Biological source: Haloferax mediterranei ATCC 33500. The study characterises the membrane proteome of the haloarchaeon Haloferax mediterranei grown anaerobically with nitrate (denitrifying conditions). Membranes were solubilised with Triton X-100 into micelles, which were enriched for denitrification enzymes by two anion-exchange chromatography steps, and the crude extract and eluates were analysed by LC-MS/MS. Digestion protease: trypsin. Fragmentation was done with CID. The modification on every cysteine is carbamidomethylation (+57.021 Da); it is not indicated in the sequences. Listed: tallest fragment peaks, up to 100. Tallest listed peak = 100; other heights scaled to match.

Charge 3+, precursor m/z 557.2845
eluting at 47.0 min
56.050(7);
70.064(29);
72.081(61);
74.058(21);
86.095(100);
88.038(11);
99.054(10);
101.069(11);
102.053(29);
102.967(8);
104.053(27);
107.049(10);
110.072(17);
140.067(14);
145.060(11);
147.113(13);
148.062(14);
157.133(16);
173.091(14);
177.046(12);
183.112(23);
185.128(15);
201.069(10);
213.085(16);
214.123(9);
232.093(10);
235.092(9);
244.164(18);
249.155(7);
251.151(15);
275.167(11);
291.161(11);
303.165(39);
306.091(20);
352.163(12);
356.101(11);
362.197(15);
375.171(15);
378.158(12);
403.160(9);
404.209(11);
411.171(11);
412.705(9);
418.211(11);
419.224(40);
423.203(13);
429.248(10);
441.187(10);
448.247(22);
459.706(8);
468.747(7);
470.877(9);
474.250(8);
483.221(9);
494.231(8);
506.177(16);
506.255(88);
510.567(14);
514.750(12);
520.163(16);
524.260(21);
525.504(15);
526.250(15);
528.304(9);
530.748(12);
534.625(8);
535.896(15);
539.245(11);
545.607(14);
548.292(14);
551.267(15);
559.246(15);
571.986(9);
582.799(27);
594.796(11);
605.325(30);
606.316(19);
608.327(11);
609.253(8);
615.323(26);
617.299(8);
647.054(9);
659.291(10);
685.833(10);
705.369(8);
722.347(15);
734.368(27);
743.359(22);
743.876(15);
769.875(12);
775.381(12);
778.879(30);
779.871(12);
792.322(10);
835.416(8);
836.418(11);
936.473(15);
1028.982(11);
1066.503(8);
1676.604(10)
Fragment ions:
86.095: L/I immonium
506.255: y6
72.081: V immonium
419.224: y5
303.165: y7^2
778.879: y16^2
605.325: y7
102.053: E immonium
582.799: b11^2
734.368: y8
743.359: y15^2
524.260: b10-H2O^2
74.058: T immonium
110.072: H immonium
157.133: a2
185.128: b2
722.347: b7
936.473: b9
362.197: y4
173.091: y4-NH3^2
147.113: y1
352.163: int(DVH)
769.875: y16-H2O^2
145.060: int(SG)
418.211: b8^2
88.038: D immonium
275.167: y3
232.093: int(SGS)
617.299: b12-H2O^2
835.416: b8
468.747: b9^2
Peptide call: IADVHADLTEVSGSAGK (high, 99%)
Modifications: none
Monoisotopic mass: 1668.8319 Da
Matched intensity: 47%
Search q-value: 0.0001
From protein: Fructose-bisphosphate aldolase (fba, I3R4V5)
Taxon: Haloferax mediterranei
Observed mass: 1668.832 Da